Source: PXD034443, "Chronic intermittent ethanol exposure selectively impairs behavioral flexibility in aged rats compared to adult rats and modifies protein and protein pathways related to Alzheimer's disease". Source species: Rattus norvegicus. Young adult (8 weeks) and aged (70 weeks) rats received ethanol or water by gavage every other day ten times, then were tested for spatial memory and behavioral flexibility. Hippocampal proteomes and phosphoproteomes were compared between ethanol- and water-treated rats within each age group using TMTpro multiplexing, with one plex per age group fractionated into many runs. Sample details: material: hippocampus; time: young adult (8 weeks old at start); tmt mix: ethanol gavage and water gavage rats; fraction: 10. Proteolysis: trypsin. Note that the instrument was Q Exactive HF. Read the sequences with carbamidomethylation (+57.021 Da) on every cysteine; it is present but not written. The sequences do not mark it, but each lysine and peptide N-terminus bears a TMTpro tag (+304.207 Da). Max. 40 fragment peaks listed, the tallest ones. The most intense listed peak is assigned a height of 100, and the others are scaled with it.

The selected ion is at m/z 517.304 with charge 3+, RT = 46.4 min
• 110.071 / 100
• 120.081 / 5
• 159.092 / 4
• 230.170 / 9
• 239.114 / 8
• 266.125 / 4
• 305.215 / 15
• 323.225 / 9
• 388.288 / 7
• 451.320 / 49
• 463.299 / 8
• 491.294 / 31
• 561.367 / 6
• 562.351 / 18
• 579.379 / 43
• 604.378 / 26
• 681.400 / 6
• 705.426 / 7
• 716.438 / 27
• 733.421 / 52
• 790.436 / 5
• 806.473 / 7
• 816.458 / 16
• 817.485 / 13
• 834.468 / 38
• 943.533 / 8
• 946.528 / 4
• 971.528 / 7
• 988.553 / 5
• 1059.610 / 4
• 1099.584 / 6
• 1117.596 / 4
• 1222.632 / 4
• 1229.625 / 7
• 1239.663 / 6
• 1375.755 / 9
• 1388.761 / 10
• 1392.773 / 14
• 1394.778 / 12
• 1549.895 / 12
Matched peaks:
110.071	imm(H)
159.092	imm(W)
239.114	internal TH
266.125	internal HQ
305.215	cleaved tag
451.320	y1
463.299	a1
491.294	b1
561.367	y2-H2O
562.351	y2-NH3
579.379	y2
604.378	b2
705.426	a3
716.438	y3
733.421	b3
806.473	a4
816.458	b4-H2O
817.485	y4
834.468	b4
943.533	a5
946.528	y5
971.528	b5
1059.610	y6
1099.584	b6
1549.895	prec
Hits:
1. WLETHQK 99%
Chemical formula: C59[13C]14H114N14[15N]4O18 | Calculated mass: 1548.8910 Da | Cleavages seen: 6 of 6 | Protein: WD repeat, SAM and U-box domain-containing protein 1 (Wdsub1, Q5FVN8) | Taxon: Rattus norvegicus | Measured neutral mass: 1548.890 Da | Order not shown by the fragments: none